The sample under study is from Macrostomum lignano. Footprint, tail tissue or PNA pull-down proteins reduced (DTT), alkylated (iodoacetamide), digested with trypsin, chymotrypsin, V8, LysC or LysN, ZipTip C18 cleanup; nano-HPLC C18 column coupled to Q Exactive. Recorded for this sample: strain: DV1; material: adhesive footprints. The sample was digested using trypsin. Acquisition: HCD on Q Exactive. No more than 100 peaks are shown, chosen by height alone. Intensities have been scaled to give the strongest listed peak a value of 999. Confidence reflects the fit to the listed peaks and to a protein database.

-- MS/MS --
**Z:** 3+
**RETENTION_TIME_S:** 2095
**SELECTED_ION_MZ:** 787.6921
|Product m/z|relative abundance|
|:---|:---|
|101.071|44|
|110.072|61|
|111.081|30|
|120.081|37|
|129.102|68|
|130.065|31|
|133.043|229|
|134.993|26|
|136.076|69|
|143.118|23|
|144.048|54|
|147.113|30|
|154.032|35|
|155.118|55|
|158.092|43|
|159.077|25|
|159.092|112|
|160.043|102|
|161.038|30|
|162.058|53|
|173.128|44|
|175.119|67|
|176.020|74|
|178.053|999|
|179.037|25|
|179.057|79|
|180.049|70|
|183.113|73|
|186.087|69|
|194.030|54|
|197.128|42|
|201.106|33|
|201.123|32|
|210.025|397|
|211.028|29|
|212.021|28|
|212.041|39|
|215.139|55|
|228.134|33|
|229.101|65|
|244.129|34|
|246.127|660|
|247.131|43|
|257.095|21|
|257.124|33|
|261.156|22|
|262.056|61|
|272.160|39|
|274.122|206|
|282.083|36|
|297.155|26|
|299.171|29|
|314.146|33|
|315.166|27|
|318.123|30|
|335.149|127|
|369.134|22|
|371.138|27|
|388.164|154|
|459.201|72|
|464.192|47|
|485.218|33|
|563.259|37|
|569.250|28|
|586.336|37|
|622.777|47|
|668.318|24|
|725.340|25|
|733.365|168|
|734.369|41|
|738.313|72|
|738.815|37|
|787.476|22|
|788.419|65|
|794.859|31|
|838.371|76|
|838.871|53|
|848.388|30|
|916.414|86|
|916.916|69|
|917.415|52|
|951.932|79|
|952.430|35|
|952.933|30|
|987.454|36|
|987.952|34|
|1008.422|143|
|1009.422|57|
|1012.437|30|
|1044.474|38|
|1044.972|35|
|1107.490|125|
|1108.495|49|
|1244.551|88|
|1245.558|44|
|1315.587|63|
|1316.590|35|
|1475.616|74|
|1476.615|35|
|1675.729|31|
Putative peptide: C(cam)LNAAGVSIC(cam)AHVC(cam)DGIVEC(cam)R [0.99]
Molecular formula: C94H157N31O32S4 | Calculated mass: 2360.0494 Da | Precursor error: +2.2 ppm | Matched intensity: 56% | Bonds covered: 17 of 20 | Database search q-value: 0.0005
Assigned peaks: 110.07 = Imm-H; 133.04 = a1; 158.09 = y1-NH3; 173.13 = int SI-CO; 175.12 = y1; 183.11 = int SI-H2O; 186.09 = int NA; 201.12 = int SI; 228.13 = int LN; 244.13 = int GVS; 246.13 = a2; 247.13 = a2 M+1; 257.12 = int NAA; 274.12 = b2; 299.17 = int LNA; 314.15 = int NAAG; 315.17 = int AGVS; 318.12 = y2-NH3; 335.15 = y2; 369.13 = int C(cam)AH; 371.14 = b3-NH3; 388.16 = b3; 459.20 = b4; 464.19 = y3; 563.26 = y4; 569.25 = b6-H2O; 622.78 = y10++; 668.32 = b7-H2O; 733.37 = y6; 734.37 = y6 M+1; 738.31 = y12++; 738.82 = y12++ M+1; 794.86 = y13++; 838.37 = y14++; 838.87 = y14++ M+1; 848.39 = y7; 916.41 = y16++; 916.92 = y16++ M+1; 917.42 = y16++ M+2; 951.93 = y17++; 952.43 = y17++ M+1; 952.93 = y17++ M+2; 987.45 = y18++; 987.95 = y18++ M+1; 1008.42 = y8; 1009.42 = y8 M+1; 1044.47 = y19++; 1044.97 = y19++ M+1; 1107.49 = y9; 1108.50 = y9 M+1; 1244.55 = y10; 1245.56 = y10 M+1; 1315.59 = y11; 1316.59 = y11 M+1; 1475.62 = y12; 1476.62 = y12 M+1; 1675.73 = y14